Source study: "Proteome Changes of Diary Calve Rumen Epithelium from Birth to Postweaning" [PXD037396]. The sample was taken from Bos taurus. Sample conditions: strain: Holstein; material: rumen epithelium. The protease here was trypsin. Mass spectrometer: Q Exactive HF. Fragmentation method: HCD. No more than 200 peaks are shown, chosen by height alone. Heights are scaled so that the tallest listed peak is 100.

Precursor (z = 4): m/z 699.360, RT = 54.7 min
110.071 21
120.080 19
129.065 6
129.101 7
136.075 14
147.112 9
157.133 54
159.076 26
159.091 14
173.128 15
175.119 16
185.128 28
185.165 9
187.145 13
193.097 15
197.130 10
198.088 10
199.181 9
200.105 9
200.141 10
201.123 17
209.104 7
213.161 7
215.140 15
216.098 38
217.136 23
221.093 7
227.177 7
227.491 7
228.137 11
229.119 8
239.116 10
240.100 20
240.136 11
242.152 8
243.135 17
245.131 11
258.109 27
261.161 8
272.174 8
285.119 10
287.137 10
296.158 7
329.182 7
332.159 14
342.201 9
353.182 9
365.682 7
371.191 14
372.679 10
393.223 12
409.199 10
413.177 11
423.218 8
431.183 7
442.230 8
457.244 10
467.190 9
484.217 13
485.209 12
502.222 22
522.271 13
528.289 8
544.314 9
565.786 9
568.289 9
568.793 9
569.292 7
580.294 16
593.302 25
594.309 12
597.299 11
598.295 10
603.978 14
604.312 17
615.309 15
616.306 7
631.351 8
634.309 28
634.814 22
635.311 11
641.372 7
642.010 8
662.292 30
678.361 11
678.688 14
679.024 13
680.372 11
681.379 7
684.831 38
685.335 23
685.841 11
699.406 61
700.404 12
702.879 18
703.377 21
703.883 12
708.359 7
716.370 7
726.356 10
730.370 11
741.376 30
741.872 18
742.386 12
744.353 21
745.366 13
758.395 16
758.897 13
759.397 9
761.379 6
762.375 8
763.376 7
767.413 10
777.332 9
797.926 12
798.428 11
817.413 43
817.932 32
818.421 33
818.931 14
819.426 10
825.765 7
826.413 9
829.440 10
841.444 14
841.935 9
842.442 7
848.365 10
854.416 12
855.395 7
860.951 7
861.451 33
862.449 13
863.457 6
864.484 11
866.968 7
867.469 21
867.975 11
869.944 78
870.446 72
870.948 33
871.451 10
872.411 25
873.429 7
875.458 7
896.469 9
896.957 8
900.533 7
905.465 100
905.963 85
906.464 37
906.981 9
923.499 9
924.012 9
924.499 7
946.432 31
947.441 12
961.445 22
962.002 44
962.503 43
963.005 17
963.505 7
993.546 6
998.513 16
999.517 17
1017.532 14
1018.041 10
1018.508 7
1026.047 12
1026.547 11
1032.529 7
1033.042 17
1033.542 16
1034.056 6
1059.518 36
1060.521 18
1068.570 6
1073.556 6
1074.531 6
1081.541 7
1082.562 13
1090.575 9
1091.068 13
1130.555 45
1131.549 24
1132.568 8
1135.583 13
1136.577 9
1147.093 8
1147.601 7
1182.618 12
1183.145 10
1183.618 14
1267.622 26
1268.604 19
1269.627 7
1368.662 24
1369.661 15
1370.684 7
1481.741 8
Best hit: TGGSQALEQLAGSLLTHALESHAEAFR (confidence 99%)
Mods: none; Chemical formula: C120H192N36O41; Monoisotopic mass: 2793.4046 Da; Share of listed intensity explained: 59%; Species: Bos taurus; Observed mass: 2793.411 Da
Peak labels: 110.071 (imm(H)), 120.080 (imm(F)), 129.065 (AG internal), 157.133 (AL-28 internal), 159.076 (b2), 173.128 (SL-28 internal), 175.119 (y1), 185.128 (AL internal), 187.145 (LT-28 internal), 197.130 (LT-18 internal), 198.088 (b3-18), 201.123 (SL internal), 209.104 (HA internal), 215.140 (LT internal), 216.098 (b3), 242.152 (QL internal), 243.135 (LE internal), 258.109 (EQ internal), 285.119 (b4-18), 287.137 (SQA internal), 329.182 (LAGS internal), 353.182 (LEQ-18 internal), 365.682 (y6(2+)), 371.191 (LEQ internal), 393.223 (y3), 409.199 (y7(2+)), 413.177 (b5-18), 431.183 (b5), 442.230 (QALE internal), 484.217 (b6-18), 502.222 (b6), 522.271 (y4), 565.786 (y10(2+)), 580.294 (y16(3+)), 593.302 (y5), 594.309 (y5 iso1), 597.299 (b7-18), 603.978 (y17(3+)), 604.312 (y17(3+) iso1), 615.309 (b7), 634.309 (y11(2+)), 634.814 (y11(2+) iso1), 635.311 (y11(2+) iso2), 684.831 (y12(2+)), 685.335 (y12(2+) iso1), 685.841 (y12(2+) iso2), 730.370 (y6), 741.376 (y13(2+)), 741.872 (y13(2+) iso1), 744.353 (b8), 758.395 (b23(3+)), 797.926 (y14(2+)), 798.428 (y14(2+) iso1), 841.444 (y15(2+)), 855.395 (b9-17), 860.951 (y16-18(2+)), 869.944 (y16(2+)), 870.446 (y16(2+) iso1), 870.948 (y16(2+) iso2), 871.451 (y16(2+) iso3), 872.411 (b9), 896.469 (y17-18(2+)), 896.957 (y17-17(2+)), 905.465 (y17(2+)), 905.963 (y17(2+) iso1), 906.464 (y17(2+) iso2), 946.432 (y8), 947.441 (y8 iso1), 962.002 (y18(2+)), 962.503 (y18(2+) iso1), 963.005 (y18(2+) iso2), 963.505 (y18(2+) iso3), 1017.532 (y19-17(2+)), 1018.041 (y19-17(2+) iso1), 1026.047 (y19(2+)), 1026.547 (y19(2+) iso1), 1033.042 (b21(2+)), 1033.542 (b21(2+) iso1), 1059.518 (y9), 1060.521 (y9 iso1), 1081.541 (y20-18(2+)), 1090.575 (y20(2+)), 1091.068 (y20(2+) iso1), 1130.555 (y10), 1131.549 (y10 iso1), 1147.093 (y21(2+)), 1147.601 (y21(2+) iso1), 1182.618 (y22(2+)), 1267.622 (y11), 1368.662 (y12), 1369.661 (y12 iso1), 1481.741 (y13)